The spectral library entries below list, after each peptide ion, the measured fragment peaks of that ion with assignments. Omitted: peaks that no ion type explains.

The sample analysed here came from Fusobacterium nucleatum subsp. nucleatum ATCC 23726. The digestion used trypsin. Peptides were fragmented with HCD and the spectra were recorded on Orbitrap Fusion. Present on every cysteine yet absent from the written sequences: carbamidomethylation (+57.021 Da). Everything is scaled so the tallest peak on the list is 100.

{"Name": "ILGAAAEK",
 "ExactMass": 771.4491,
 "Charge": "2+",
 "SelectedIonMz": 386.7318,
 "mz_array": [86.096, 199.181, 546.292, 200.104, 347.194, 258.146, 271.142, 276.157, 147.113, 659.374, 129.103, 418.231, 242.151, 130.087, 143.082, 129.066, 227.177, 489.269, 313.189, 171.113, 214.119, 284.197, 528.280, 115.087, 102.055, 101.071],
 "intensity_array": [100, 46, 39, 33, 22, 21, 19, 19, 18, 16, 15, 13, 8, 7, 7, 6, 6, 5, 5, 4, 2, 1, 1, 1, 1, 1],
 "assignment": ["immonium L/I", "a2", "y6", "internal GAA", "y3", "y2-H2O", "internal GAAA", "y2", "y1", "y7", "y1-H2O", "y4", "internal LGA", "y1-NH3", "internal AA", "internal GA", "b2", "y5", "internal LGAA", "internal LG", "internal AAA", "b3", "y6-H2O", "internal AA-CO", "immonium E", "internal GA-CO"]}
Posterior probability: 0.99

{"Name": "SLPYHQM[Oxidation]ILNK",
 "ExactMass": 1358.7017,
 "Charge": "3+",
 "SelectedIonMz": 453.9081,
 "mz_array": [173.129, 129.102, 261.157, 147.113, 201.124, 526.250, 398.186, 450.247, 130.086, 835.482, 418.246, 301.132, 136.076, 899.474, 266.127, 244.131, 374.243, 762.428, 548.309, 570.366, 580.306, 531.782, 634.366, 273.136, 745.403, 487.325, 387.204, 429.193, 998.551, 389.191, 228.136, 243.145, 276.102, 1062.544],
 "intensity_array": [100, 23, 13, 11, 9, 9, 8, 8, 7, 7, 7, 6, 6, 6, 5, 5, 5, 4, 4, 4, 3, 3, 2, 2, 2, 2, 2, 2, 2, 2, 2, 1, 1, 1],
 "assignment": ["a2", "y1-H2O", "y2", "y1", "b2", "internal HQM[Oxidation]I", "internal PYH", "y7^2", "y1-NH3", "y7-CH4SO", "y7-CH4SO^2", "internal YH", "immonium Y", "y7", "internal HQ", "y2-NH3", "y3", "y6", "y9-CH4SO^2", "y5-CH4SO", "y9^2", "y8^2", "y5", "internal YH-CO", "y6-NH3", "y4", "y9^3", "internal YHQ", "y8-CH4SO", "internal QM[Oxidation]I", "internal LN", "y2-H2O", "internal QM[Oxidation]", "y8"]}
Posterior probability: 0.99

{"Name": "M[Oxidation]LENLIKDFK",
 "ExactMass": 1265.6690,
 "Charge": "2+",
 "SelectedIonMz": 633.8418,
 "mz_array": [233.132, 294.182, 129.102, 147.113, 537.302, 1006.544, 261.127, 877.500, 409.208, 650.385, 617.303, 197.128, 390.170, 130.086, 602.337, 120.081, 909.499, 601.840, 973.505, 243.133, 1119.622, 763.464, 989.536, 988.527, 1120.591, 860.474, 519.292, 326.171, 228.134, 227.175, 276.170, 215.139, 553.300, 341.219, 199.182, 624.834, 200.140, 225.124, 242.185],
 "intensity_array": [100, 96, 61, 59, 47, 43, 38, 36, 33, 29, 25, 24, 24, 23, 18, 18, 18, 17, 17, 15, 14, 13, 12, 12, 11, 11, 11, 11, 11, 10, 10, 10, 10, 9, 9, 8, 8, 6, 5],
 "assignment": ["a2", "y2", "y1-H2O", "y1", "y4", "y8", "b2", "y7", "y3", "y5", "b5", "b2-CH4SO", "b3", "y1-NH3", "p-CH4SO^2 M+1", "immonium F", "b8-CH4SO", "p-CH4SO^2", "b8", "internal LE", "y9", "y6", "y8-NH3", "y8-H2O", "b9", "y7-NH3", "y4-H2O", "b3-CH4SO", "internal NL", "internal LI", "y2-H2O", "internal LE-CO", "b5-CH4SO", "internal NLI", "internal LI-CO", "p-H2O^2", "internal NL-CO", "internal LE-H2O", "internal IK"]}
Posterior probability: 0.99

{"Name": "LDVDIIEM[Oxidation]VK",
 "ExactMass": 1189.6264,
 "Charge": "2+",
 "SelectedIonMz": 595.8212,
 "mz_array": [229.118, 201.123, 799.458, 635.346, 863.455, 443.214, 571.346, 522.262, 748.430, 393.218, 962.521, 330.132, 684.429, 129.102, 328.188, 458.259, 187.107, 147.113, 215.103, 1077.549, 1013.547, 504.256, 390.168, 246.181, 471.247, 277.087, 243.135, 425.207, 199.179, 503.256, 372.156, 227.176, 130.086],
 "intensity_array": [100, 65, 56, 55, 45, 34, 33, 33, 26, 25, 22, 21, 21, 20, 19, 17, 17, 17, 15, 15, 13, 10, 10, 10, 7, 6, 6, 6, 6, 6, 5, 5, 4],
 "assignment": ["b2", "a2", "y7-CH4SO", "y5", "y7", "b4", "y5-CH4SO", "y4", "y6", "y3", "y8", "internal DVD", "y6-CH4SO", "y1-H2O", "b3", "y4-CH4SO", "internal DV-CO", "y1", "internal DV", "y9", "y9-CH4SO", "y4-H2O", "internal IEM[Oxidation]", "y2", "internal DIIE", "internal EM[Oxidation]", "internal IE", "b4-H2O", "internal II-CO", "internal IIEM[Oxidation]", "internal IEM[Oxidation]-H2O", "internal II", "y1-NH3"]}
Posterior probability: 0.99

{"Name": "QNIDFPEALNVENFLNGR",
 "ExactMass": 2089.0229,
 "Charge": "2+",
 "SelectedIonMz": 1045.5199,
 "mz_array": [1472.753, 454.200, 243.110, 1062.530, 453.213, 1246.656, 1620.812, 720.383, 339.169, 849.427, 1619.805, 1175.620, 226.084, 225.099, 298.140, 948.494, 356.197, 1375.692, 1455.743, 227.101, 471.221, 459.262, 346.184, 229.119, 606.331, 338.186, 228.135, 232.142, 601.267, 411.226, 600.283, 175.119, 618.290, 200.140, 590.296, 199.108, 215.113, 329.160, 525.271],
 "intensity_array": [100, 31, 29, 28, 26, 21, 18, 18, 18, 18, 17, 17, 16, 16, 12, 11, 11, 10, 10, 8, 8, 8, 8, 8, 7, 7, 6, 6, 6, 5, 5, 5, 4, 3, 3, 3, 3, 3, 3],
 "assignment": ["y13", "b4-NH3", "b2", "y9", "b4-H2O", "y11", "y14 M+1", "y6", "b3-NH3", "y7", "y14", "y10", "b2-NH3", "b2-H2O", "internal PEA", "y8", "b3", "y12", "y13-NH3", "internal PE", "b4", "y4", "y3", "internal ID", "y5", "b3-H2O", "internal NI", "y2", "b5-NH3", "internal PEAL", "b5-H2O", "y1", "b5", "internal NI-CO", "a5", "internal PE-CO", "a2", "y3-NH3", "internal PEALN"]}
Posterior probability: 0.99